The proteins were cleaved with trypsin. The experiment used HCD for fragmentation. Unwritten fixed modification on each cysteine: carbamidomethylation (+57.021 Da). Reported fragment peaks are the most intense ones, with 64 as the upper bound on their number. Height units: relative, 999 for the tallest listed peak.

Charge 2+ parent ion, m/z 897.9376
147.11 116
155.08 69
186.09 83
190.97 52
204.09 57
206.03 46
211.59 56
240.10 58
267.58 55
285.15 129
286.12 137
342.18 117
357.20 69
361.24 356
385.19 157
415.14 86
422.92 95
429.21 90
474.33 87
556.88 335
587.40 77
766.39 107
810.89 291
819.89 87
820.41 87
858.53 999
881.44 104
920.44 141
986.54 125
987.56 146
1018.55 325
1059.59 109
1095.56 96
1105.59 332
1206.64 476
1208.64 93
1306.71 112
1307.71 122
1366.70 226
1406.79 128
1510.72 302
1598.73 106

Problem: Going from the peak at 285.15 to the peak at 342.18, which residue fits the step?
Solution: Here the gap is 57.03, a match for glycine (G) with its residue mass of 57.02.

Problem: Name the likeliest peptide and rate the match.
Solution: (+43.01)-LQGSCTSCPSSIITLK (very strong)

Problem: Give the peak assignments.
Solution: 147.11 -> y1 | 186.09 -> int QG | 285.15 -> b2 | 342.18 -> b3 | 361.24 -> y3 | 429.21 -> b4 | 474.33 -> y4 | 587.40 -> y5 | 810.89 -> y15-H2O++ | 819.89 -> y15++ | 858.53 -> y8 | 1018.55 -> y9 | 1105.59 -> y10 | 1206.64 -> y11 | 1510.72 -> y14

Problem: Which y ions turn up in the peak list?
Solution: y1, y3, y4, y5, y8, y9, y10, y11, y14 and y15.

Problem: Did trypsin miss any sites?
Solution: No, none.